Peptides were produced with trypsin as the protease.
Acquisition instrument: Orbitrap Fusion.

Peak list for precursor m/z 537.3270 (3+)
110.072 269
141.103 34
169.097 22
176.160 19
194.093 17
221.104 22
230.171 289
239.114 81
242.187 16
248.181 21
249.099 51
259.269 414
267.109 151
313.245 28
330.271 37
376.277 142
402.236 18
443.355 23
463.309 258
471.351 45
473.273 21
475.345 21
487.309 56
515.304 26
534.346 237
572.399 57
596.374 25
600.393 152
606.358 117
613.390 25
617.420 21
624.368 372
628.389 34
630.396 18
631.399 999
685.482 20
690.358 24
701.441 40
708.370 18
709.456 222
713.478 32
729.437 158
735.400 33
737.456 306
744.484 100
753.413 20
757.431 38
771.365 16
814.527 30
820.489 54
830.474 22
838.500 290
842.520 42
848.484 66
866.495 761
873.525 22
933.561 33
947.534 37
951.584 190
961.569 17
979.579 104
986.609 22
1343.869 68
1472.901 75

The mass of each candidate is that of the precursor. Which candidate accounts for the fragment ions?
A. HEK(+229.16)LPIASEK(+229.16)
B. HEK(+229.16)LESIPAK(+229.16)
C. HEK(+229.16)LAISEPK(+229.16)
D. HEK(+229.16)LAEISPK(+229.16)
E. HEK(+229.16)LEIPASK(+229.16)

E, namely HEK(+229.16)LEIPASK(+229.16). Matched b and y ions per candidate: 8 for A, 10 for B, 8 for C, 8 for D and 14 for E.

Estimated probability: 0.99
Interpreted peaks: 631.399: y4 | 866.495: b5 | 624.368: b3 | 737.456: b4 | 838.500: a5 | 230.171: whole tag | 110.072: Imm-H | 463.309: y2 | 534.346: y3 | 709.456: a4 | 951.584: a6 | 729.437: internal-EK(+229.16)LE | 600.393: internal-EK(+229.16)L | 267.109: b2 | 376.277: y1 | 606.358: b3-H2O | 979.579: b6 | 744.484: y5 | 239.114: a2 | 1472.901: y9 | 1343.869: y8 | 848.484: b5-H2O | 487.309: internal-EK(+229.16) | 249.099: b2-H2O | 471.351: internal-K(+229.16)L | 141.103: internal-PA-CO | 713.478: internal-K(+229.16)LEI | 596.374: a3 | 613.390: y4-H2O | 443.355: internal-K(+229.16)L-CO | 986.609: y7 | 873.525: y6 | 169.097: internal-PA | 961.569: b6-H2O